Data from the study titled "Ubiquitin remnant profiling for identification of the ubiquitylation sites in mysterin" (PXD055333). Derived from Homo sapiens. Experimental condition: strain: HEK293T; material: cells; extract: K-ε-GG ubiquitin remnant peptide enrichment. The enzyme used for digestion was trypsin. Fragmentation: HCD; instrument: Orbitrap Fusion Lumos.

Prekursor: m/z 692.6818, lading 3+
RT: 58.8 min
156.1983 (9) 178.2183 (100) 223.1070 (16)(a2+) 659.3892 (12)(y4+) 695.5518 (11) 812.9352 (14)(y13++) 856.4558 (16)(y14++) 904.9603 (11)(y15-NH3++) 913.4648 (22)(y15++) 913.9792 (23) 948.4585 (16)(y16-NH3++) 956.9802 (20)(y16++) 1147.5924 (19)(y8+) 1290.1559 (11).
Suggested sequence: YSNSALGHVNC(+57.02)TIK(+114.04)ELR
Confidence in the match: strong, 90%
Next best: none
Calculated mass: 2075.0218 Da
Precursor mass error: +0.8 ppm
Bond coverage: 6 of 16
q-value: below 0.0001
Protein's organism: Homo sapiens